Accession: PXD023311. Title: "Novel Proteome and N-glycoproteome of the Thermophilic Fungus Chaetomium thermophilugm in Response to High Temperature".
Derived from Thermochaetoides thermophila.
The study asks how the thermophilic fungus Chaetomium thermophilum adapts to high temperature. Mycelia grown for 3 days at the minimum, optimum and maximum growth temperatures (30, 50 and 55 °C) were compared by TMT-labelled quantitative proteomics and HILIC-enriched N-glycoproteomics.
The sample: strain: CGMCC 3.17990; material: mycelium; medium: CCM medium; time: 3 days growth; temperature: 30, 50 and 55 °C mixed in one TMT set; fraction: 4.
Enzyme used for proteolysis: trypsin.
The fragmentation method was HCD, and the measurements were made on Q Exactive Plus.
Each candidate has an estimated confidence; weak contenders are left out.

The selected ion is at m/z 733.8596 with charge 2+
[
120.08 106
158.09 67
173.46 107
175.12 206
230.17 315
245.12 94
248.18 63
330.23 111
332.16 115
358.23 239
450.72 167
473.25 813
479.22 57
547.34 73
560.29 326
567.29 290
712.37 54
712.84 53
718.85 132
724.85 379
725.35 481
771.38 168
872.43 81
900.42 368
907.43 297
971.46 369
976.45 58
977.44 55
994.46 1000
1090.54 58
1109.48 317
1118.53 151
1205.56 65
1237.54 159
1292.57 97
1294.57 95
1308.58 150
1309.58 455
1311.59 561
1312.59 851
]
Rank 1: [+229.1629]-QDSPNEAFSSR
Estimated probability: 90%
Mods: a TMT 6/10/11-plex tag on the N-terminus; Precursor mass error: +3.1 ppm; Intensity explained: 69%; Protein: Calcium-transporting ATPase (CTHT_0042900, G0SAN4); Location: 240-250; Protein's organism: Chaetomium thermophilum; Precursor neutral mass: 1465.705 Da; Stretches of unproven order: P4-N5
Annotation: imm F 120.08; y1-NH3 158.09; y1 175.12; whole tag 230.17; y2-NH3 245.12; a1 330.23; y3-NH3 332.16; b1 358.23; b2 473.25; y4-NH3 479.22; b3 560.29; y5 567.29; precursor-H2O²⁺ 724.85; precursor-NH3²⁺ 725.35; b5 771.38; a6 872.43; b6 900.42; y8 907.43; b7 971.46; y9-H2O 976.45; y9-NH3 977.44; y9 994.46; a8 1090.54; y10 1109.48; b8 1118.53; b9 1205.56